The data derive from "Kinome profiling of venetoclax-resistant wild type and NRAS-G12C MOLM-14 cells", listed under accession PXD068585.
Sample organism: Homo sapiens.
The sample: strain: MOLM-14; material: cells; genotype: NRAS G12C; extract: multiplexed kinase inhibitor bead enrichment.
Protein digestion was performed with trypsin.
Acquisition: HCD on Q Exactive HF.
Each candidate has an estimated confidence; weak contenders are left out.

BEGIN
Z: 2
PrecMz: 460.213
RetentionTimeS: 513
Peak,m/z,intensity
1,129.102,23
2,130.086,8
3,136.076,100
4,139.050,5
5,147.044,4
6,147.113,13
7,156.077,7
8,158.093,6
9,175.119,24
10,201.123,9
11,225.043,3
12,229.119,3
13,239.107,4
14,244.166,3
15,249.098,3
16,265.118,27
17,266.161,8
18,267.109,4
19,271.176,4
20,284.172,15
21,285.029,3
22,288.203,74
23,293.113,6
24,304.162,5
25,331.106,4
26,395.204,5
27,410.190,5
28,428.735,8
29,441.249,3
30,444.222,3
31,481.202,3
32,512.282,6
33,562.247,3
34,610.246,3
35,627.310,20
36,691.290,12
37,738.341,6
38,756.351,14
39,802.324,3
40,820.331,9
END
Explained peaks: y1-H2O at 129.102, y1-NH3 at 130.086, imm(Y) at 136.076, y1 at 147.113, int(VE-CO) at 201.123, int(VE) at 229.119, int(EH-H2O) at 249.098, a2 at 265.118, y2-H2O at 266.161, int(EH) at 267.109, y2 at 284.172, b2 at 293.113, y3-H2O at 395.204, int(DVEH) at 481.202, y4 at 512.282, y5 at 627.310, y6-H2O at 738.341, y6 at 756.351
Best candidate: YEDVEHK - confident
Formula: C40H58N10O15
Monoisotopic mass: 918.4083 Da
Intensity explained: 58%
Backbone bonds with an ion: 5 of 6
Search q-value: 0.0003
Protein: Mitogen-activated protein kinase kinase kinase 3 (MAP3K3, Q99759)
Species: Homo sapiens
Order not shown by the fragments: V4-E5